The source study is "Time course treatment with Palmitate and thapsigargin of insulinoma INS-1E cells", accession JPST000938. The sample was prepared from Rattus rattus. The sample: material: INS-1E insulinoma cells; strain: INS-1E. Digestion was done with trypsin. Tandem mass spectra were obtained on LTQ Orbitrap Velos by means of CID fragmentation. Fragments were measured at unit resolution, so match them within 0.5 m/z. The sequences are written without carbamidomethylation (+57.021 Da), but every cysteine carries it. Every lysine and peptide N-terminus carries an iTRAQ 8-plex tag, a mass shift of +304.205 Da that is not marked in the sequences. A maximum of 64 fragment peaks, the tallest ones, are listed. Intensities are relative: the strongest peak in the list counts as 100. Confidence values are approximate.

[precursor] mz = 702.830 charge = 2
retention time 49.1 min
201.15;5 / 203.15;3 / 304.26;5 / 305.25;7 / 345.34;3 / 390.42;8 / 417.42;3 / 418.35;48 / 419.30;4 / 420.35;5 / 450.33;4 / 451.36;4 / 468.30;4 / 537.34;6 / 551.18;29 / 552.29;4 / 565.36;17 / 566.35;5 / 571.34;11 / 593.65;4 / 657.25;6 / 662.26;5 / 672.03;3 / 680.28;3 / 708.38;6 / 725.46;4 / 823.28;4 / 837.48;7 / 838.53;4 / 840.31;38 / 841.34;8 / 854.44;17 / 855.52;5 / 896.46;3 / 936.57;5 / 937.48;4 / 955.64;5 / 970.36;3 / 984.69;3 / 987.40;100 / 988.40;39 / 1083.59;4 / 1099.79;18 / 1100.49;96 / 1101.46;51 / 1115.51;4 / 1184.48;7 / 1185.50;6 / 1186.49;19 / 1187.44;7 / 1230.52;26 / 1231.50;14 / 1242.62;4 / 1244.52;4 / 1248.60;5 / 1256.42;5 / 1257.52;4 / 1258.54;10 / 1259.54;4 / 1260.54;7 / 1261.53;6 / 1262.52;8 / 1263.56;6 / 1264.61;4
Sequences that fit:
- LFCETCDR	99%
Formula: C51[13C]7H93N16[15N]O19S2
Calculated mass: 1403.6480 Da
Share of listed intensity explained: 51%
Backbone bonds with an ion: 7 of 7
Observed mass: 1403.645 Da
Residues the ladder does not order: none
Annotation: 390.42 [a1], 418.35 [b1], 419.30 [b1+i], 450.33 [y3], 537.34 [a2], 551.18 [y4], 552.29 [y4+i], 565.36 [b2], 566.35 [b2+i], 662.26 [y5-H2O], 680.28 [y5], 725.46 [b3], 823.28 [y6-NH3], 840.31 [y6], 841.34 [y6+i], 854.44 [b4], 855.52 [b4+i], 970.36 [y7-NH3], 987.40 [y7], 988.40 [y7+i], 1115.51 [b6], 1230.52 [b7], 1231.50 [b7+i]